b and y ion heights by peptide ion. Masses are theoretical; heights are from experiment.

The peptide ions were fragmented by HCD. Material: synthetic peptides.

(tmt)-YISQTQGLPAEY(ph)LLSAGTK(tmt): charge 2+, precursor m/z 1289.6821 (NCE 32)
376.276	320	y1
393.234	380	b1
477.323	130	y2
506.318	450	b2
534.345	529	y3
593.350	190	b3
605.382	300	y4
692.414	460	y5
721.408	290	b4
729.876	20	y11²⁺
805.498	180	y6
822.456	270	b5
918.582	110	y7
950.514	360	b6
1007.536	430	b7
1120.620	999	b8
1161.612	80	y8
1417.752	50	b11
1458.744	619	y11
1571.828	30	y12
1628.850	130	y13
1773.866	20	b13
1857.956	30	y15
1886.950	30	b14

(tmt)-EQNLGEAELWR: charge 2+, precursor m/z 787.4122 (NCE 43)
175.119	999	y1
359.213	619	b1
361.198	190	y2
474.282	280	y3
487.271	370	b2
601.314	549	b3
603.325	60	y4
674.362	180	y5
714.398	160	b4
771.420	210	b5
803.405	20	y6
860.426	70	y7
900.462	240	b6
971.500	100	b7
973.510	50	y8
1087.553	30	y9
1100.542	90	b8
1215.612	30	y10

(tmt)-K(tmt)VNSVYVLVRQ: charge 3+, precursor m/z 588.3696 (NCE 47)
147.076	220	y1
294.218	260	b1²⁺
303.178	120	y2
343.752	160	b2²⁺
400.773	480	b3²⁺
402.246	80	y3
444.289	879	b4²⁺
493.824	999	b5²⁺
515.330	120	y4
575.355	799	b6²⁺
587.428	110	b1
614.398	120	y5
624.889	130	b7²⁺
686.497	20	b2
777.462	130	y6
800.539	60	b3
876.530	50	y7
887.571	50	b4
963.562	50	y8
986.640	70	b5
1077.605	50	y9
1149.703	60	b6
1176.674	60	y10